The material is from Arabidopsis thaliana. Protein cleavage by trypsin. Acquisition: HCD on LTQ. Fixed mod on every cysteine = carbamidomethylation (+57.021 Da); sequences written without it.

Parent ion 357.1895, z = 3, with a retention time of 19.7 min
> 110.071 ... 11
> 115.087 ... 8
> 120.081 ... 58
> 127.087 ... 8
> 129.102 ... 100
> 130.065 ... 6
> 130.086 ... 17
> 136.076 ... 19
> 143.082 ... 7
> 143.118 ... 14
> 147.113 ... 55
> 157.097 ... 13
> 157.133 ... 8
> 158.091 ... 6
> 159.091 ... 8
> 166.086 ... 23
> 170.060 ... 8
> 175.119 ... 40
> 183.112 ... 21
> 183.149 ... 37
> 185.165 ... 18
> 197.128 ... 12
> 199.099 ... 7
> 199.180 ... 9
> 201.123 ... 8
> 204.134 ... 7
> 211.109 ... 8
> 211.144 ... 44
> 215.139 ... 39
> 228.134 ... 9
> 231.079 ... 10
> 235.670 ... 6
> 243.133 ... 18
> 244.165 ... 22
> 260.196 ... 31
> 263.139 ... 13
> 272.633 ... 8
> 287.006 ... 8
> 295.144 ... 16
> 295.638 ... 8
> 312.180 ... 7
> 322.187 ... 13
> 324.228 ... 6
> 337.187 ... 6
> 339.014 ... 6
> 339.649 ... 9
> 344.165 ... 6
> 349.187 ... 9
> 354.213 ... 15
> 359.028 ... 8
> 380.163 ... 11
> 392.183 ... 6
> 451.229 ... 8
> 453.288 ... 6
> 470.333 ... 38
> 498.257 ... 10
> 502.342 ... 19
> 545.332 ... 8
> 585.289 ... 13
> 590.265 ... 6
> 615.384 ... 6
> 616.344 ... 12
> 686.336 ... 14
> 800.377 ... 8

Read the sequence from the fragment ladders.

The precursor, m/z 357.1895 with charge state 3+, has neutral mass 1068.547 Da.

We read the y series from the C-terminus, starting from water plus a proton (19.018):
y1 175.119: +156.101 = R
y2 312.180: +137.061 = H
y3 498.257: +186.077 = W
y4 585.289: +87.032 = S
y5 686.336: +101.047 = T
y6 800.377: +114.041 = N
MH+ exceeds the last y ion by 269.18, corresponding to a gap consistent with L/I + R

These steps get as far as (269.18 Da)NTSWHR, leaving the gaps open.

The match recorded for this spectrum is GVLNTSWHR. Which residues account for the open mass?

GVL accounts for the 269.18 gap (calc. 269.174).
Its calculated mass is 1068.546 Da, and the precursor gives 1068.547.

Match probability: 99%
Fragment assignments:
y1: 175.119
y2: 312.180
y3: 498.257
y4: 585.289
y5: 686.336
y6: 800.377
b2: 157.097
y1-NH3: 158.091
y6-NH3²⁺: 392.183
a2: 129.102
imm H: 110.071
imm W: 159.091